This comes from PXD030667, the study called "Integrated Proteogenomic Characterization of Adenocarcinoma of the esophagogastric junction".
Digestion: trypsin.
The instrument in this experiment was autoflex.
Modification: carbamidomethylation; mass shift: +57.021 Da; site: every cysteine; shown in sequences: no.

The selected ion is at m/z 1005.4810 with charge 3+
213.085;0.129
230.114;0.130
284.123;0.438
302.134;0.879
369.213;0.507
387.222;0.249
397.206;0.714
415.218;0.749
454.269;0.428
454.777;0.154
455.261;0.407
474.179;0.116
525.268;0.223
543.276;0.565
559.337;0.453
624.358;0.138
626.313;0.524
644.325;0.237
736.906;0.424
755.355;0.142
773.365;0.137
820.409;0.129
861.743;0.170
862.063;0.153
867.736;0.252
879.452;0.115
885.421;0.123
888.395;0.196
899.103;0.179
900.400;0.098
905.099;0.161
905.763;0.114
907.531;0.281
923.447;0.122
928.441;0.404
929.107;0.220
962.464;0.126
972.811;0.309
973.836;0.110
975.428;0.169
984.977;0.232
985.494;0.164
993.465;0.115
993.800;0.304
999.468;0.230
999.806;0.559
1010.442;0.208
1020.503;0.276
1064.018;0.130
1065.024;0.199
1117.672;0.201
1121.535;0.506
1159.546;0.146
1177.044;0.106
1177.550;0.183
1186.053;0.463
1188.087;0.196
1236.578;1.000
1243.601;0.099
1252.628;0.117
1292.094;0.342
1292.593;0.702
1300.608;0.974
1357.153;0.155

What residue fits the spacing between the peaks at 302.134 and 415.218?
Peak-to-peak difference 113.084; matches leucine or isoleucine (L/I), residue mass 113.084.

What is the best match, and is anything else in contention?
ETAIQTEDSAISES[Phospho]PEEPLPNLKPKPN
Probability correct: 0.95

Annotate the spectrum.
213.085 b2-H2O+ | 230.114 y2+ | 284.123 b3-H2O+ | 302.134 b3+ | 387.222 a4+ | 397.206 b4-H2O+ | 415.218 b4+ | 454.269 y8++ | 455.261 y4+ | 474.179 int. QTED | 525.268 b5-H2O+ | 543.276 b5+ | 559.337 y10++ | 626.313 b6-H2O+ | 644.325 b6+ | 736.906 y13++ | 755.355 b7-H2O+ | 773.365 b7+ | 820.409 y14++ | 879.452 y16-H3PO4++ | 888.395 b8+ | 905.099 y24+++ | 907.531 y8+ | 928.441 y16++ | 962.464 y26+++ | 972.811 precursor-H3PO4+++ | 975.428 b9+ | 984.977 y17++ | 999.468 precursor-H2O+++ | 999.806 precursor-NH3+++ | 1020.503 y18++ | 1064.018 y19++ | 1117.672 y10+ | 1121.535 y20++ | 1159.546 b11+ | 1177.044 y21-H2O++ | 1177.550 y21-NH3++ | 1186.053 y21++ | 1236.578 y22++ | 1292.094 y23-NH3++ | 1292.593 y23-NH3++ isotope | 1300.608 y23++ | 1357.153 y24++